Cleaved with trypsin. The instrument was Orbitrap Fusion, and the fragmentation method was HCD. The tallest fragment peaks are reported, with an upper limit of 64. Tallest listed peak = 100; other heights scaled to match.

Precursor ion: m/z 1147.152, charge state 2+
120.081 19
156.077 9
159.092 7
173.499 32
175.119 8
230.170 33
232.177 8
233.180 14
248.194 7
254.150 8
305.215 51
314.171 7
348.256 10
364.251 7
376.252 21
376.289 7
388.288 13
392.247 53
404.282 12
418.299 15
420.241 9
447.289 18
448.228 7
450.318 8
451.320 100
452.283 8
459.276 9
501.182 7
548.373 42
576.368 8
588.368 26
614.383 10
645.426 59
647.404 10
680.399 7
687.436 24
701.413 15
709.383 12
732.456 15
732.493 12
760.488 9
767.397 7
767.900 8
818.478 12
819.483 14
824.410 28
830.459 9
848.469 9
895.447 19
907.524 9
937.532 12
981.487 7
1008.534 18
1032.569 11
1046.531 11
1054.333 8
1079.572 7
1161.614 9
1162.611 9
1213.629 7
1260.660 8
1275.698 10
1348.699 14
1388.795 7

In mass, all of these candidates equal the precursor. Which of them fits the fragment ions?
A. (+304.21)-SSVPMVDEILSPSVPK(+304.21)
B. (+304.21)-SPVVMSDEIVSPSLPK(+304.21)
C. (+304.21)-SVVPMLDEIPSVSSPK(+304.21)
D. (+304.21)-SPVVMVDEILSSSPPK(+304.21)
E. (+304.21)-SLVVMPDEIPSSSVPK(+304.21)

Best fit: D

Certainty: 0.99
Assigned peaks: 305.215 is tag ion; 364.251 is a1; 392.247 is b1; 451.320 is y1; 548.373 is y2; 588.368 is b3; 645.426 is y3; 687.436 is b4; 732.456 is y4; 818.478 is b5; 819.483 is y5; 1032.569 is b7; 1161.614 is b8; 1162.611 is b8 13C